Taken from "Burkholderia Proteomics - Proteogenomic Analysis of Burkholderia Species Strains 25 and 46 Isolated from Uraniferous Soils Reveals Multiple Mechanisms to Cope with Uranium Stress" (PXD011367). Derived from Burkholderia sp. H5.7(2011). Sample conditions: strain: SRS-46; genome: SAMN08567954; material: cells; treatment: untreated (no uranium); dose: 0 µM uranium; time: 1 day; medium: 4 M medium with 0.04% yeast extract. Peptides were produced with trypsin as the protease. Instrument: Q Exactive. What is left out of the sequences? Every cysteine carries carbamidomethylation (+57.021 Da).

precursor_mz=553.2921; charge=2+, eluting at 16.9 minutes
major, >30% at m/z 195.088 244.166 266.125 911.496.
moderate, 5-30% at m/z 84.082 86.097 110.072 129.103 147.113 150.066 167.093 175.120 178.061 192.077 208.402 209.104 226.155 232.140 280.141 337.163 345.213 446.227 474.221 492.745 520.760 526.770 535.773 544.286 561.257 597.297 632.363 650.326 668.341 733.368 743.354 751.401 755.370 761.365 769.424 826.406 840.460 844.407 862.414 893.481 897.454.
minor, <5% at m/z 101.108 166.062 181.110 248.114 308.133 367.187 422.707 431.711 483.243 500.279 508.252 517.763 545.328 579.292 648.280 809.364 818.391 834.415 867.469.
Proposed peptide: GHAAHSSLTPK, 0.99
Modified residues: none
Monoisotopic mass: 1104.5676 Da
Error: +1.8 ppm
Intensity explained: 75%
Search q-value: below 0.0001
Peak identities: {"84.082": "K-NH3 immonium", "86.097": "L/I immonium", "101.108": "K immonium", "110.072": "H immonium", "129.103": "y_1-H2O", "147.113": "y_1", "167.093": "a_2", "181.110": "internal-HA-CO", "195.088": "b_2", "209.104": "internal-HA", "226.155": "y_2-H2O", "244.166": "y_2", "248.114": "b_3-H2O", "266.125": "b_3", "280.141": "internal-HAA", "337.163": "b_4", "345.213": "y_3", "422.707": "b_9-H2O++", "431.711": "b_9++", "446.227": "a_5", "474.221": "b_5", "544.286": "precursor-H2O++", "545.328": "y_5", "561.257": "b_6", "632.363": "y_6", "648.280": "b_7", "743.354": "b_8-H2O", "751.401": "y_7-H2O", "761.365": "b_8", "769.424": "y_7", "840.460": "y_8", "844.407": "b_9-H2O", "862.414": "b_9", "893.481": "y_9-H2O", "911.496": "y_9"}